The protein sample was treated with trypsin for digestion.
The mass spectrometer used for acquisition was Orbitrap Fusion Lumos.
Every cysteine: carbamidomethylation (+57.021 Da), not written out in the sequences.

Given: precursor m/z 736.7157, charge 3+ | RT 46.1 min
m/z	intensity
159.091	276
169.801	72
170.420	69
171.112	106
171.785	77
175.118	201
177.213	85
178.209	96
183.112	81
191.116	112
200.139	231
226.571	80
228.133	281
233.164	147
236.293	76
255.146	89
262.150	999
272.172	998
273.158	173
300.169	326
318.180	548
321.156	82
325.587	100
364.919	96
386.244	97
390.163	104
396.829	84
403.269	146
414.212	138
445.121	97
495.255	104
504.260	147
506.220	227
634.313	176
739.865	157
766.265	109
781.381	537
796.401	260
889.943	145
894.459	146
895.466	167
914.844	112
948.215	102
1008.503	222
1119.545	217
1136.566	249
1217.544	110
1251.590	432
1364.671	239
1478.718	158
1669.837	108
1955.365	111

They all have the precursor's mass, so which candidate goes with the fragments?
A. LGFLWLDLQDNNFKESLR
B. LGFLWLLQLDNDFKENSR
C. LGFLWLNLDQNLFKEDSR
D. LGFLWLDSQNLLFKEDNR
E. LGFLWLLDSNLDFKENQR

The peptide is LGFLWLNLDQNLFKEDSR (C).

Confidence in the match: 99%
Fragment ions: {"imm(W)": 159.09, "b2+": 171.11, "y1+": 175.12, "internal-LN-CO": 200.14, "internal-LN": 228.13, "y2+": 262.15, "b3-H2O+": 300.17, "b3+": 318.18, "internal-WLN": 414.21, "internal-GFLW": 504.26, "y4+": 506.22, "y5+": 634.31, "y12++": 739.87, "y6+": 781.38, "y13++": 796.40, "y7+": 894.46, "y8+": 1008.50, "y9-NH3+": 1119.55, "y9+": 1136.57, "y10+": 1251.59, "y11+": 1364.67, "y12+": 1478.72}